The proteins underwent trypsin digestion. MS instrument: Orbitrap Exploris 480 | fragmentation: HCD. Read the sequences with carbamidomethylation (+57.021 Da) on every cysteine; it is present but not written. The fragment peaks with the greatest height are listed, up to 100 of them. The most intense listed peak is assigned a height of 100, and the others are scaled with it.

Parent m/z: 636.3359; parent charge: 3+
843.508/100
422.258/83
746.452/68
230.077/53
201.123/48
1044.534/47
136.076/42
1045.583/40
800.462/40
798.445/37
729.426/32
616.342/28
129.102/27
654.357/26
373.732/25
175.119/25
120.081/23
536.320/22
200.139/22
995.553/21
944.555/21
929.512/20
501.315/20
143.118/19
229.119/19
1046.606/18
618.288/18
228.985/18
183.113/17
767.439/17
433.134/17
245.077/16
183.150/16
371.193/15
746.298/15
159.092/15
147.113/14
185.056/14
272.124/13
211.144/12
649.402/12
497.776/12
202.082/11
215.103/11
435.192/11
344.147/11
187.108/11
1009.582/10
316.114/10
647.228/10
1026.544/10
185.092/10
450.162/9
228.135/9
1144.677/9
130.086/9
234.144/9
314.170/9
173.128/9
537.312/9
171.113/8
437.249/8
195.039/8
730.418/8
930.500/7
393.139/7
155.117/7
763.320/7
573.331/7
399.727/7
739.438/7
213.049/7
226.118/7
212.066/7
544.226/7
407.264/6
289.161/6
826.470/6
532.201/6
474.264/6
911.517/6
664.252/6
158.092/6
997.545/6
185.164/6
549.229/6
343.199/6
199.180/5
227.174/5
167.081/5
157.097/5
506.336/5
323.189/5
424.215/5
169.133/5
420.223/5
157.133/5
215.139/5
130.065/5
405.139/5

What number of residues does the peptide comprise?
Number of residues: 17.

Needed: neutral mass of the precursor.
The expression (m/z − 1.00728) × 3 evaluates to 1905.986 Da.

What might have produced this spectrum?
#1 DNYGVDVVTTPPIVVYR | very strong, 99%

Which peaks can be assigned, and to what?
{"y_7": 843.508, "y_7++": 422.258, "y_6": 746.452, "b_2": 230.077, "Imm-Y": 136.076, "y_13++": 729.426, "y_6++": 373.732, "y_1": 175.119, "y_4": 536.320, "y_8": 944.555, "b_4-NH3": 433.134, "int(GVDV)": 371.193, "b_7-NH3": 746.298, "int(GVD)": 272.124, "y_5": 649.402, "a_2": 202.082, "b_6-NH3": 647.228, "b_4": 450.162, "y_10": 1144.677, "int(VDV)": 314.170, "y_3": 437.249, "b_3": 393.139, "b_7": 763.320, "b_2-NH3": 213.049, "b_2-H2O": 212.066, "int(PPIV)": 407.264, "b_5-NH3": 532.201, "b_6": 664.252, "y_1-NH3": 158.092, "b_5": 549.229, "int(PPIVV)": 506.336, "y_3-NH3": 420.223}

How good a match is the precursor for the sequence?
m/z calculated: 636.3352. Resulting error: +1.2 ppm.

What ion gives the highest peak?
At m/z 843.508: y_7, corresponding to the last 7 residues (PPIVVYR), charge 1+.

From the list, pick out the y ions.
y1, y3, y4, y5, y6, y7, y8, y10 and y13.

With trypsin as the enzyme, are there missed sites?
Missed sites: 0.